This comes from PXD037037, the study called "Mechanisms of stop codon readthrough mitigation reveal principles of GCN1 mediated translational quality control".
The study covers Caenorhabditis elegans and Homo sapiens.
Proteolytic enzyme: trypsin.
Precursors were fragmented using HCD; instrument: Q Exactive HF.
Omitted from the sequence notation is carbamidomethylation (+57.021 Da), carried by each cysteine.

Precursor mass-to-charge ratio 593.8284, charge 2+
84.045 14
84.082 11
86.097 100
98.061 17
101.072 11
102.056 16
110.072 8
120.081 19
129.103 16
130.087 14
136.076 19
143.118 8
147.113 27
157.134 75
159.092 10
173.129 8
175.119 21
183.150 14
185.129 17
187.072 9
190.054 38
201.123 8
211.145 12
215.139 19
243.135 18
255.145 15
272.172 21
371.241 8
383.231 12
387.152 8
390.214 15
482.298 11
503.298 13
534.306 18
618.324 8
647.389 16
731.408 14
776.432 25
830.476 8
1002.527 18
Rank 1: AIGEEAILGWK
P(correct): 0.75
Precursor neutral mass: 1185.642 Da
Peak annotations:
84.045 14 immonium E-H2O
84.082 11 immonium K-NH3
86.097 100 immonium L/I
98.061 17 unassigned
101.072 11 unassigned
102.056 16 immonium E
110.072 8 unassigned
120.081 19 unassigned
129.103 16 y1-H2O
130.087 14 y1-NH3
136.076 19 unassigned
143.118 8 unassigned
147.113 27 y1
157.134 75 a2
159.092 10 immonium W
173.129 8 unassigned
175.119 21 unassigned
183.150 14 unassigned
185.129 17 b2
187.072 9 unassigned
190.054 38 unassigned
201.123 8 unassigned
211.145 12 unassigned
215.139 19 unassigned
243.135 18 unassigned
255.145 15 unassigned
272.172 21 unassigned
371.241 8 unassigned
383.231 12 unassigned
387.152 8 int(GEEA)
390.214 15 y3
482.298 11 unassigned
503.298 13 y4
534.306 18 unassigned
618.324 8 unassigned
647.389 16 unassigned
731.408 14 unassigned
776.432 25 unassigned
830.476 8 unassigned
1002.527 18 y9